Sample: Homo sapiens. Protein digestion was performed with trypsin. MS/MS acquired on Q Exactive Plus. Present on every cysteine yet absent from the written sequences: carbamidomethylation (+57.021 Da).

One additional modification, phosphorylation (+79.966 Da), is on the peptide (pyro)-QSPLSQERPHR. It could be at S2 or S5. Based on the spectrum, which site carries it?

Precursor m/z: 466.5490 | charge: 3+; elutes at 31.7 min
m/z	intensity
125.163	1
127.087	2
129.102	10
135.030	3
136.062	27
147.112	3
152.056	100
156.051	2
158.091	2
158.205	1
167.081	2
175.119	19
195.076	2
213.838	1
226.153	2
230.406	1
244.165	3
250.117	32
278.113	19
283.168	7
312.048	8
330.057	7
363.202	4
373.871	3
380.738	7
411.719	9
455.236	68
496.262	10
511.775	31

The site of modification is S2; the peptide is (pyro)-QS(ph)PLSQERPHR. The observation of y_7++ at 455.236 and y_8++ at 511.775 is consistent with S2 and inconsistent with S5.

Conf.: 99%
Annotated peaks: y_1-NH3 = 158.091, y_1 = 175.119, b_3-H3PO4 = 278.113, y_4++ = 283.168, y_9+++ = 373.871, y_6++ = 411.719, y_7++ = 455.236, y_8++ = 511.775